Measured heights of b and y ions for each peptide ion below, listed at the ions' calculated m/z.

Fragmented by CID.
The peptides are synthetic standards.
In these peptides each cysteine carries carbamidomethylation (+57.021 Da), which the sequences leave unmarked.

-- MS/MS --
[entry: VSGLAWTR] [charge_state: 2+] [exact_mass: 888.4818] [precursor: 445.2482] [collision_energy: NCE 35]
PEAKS
[790.421, 28] y7
[715.377, 2] b7
[703.389, 94] y6
[646.367, 9] y5
[614.330, 7] b6
[533.283, 100] y4
[462.246, 60] y3
[428.250, 35] b5
[395.714, 5] y7^2+
[357.213, 31] b4
[352.198, 5] y6^2+
[276.167, 14] y2
[244.129, 10] b3
[187.108, 29] b2
[175.119, 4] y1

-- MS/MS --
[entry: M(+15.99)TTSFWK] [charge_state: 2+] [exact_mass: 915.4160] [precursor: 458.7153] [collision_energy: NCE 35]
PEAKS
[770.318, 12] b6
[769.388, 12] y6
[668.340, 100] y5
[567.293, 50] y4
[480.261, 12] y3
[333.192, 25] y2
[249.090, 100] b2

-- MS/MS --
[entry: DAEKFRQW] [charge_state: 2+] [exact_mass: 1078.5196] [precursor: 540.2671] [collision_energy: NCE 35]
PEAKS
[893.463, 19] y6
[875.437, 47] b7
[764.420, 34] y5
[747.378, 31] b6
[636.325, 86] y4
[591.277, 17] b5
[489.257, 33] y3
[482.754, 100] y7^2+
[447.235, 61] y6^2+
[444.209, 11] b4
[438.222, 86] b7^2+
[382.714, 41] y5^2+
[374.193, 9] b6^2+
[333.156, 12] y2
[316.114, 12] b3
[222.608, 5] b4^2+
[205.097, 20] y1
[187.071, 11] b2

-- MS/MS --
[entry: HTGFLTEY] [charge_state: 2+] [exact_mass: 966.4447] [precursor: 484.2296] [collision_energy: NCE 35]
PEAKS
[786.378, 100] b7
[657.336, 26] b6
[556.288, 19] b5
[525.255, 3] y4
[443.204, 3] b4
[412.171, 12] y3
[393.693, 7] b7^2+
[329.171, 2] b6^2+
[311.124, 11] y2
[182.081, 41] y1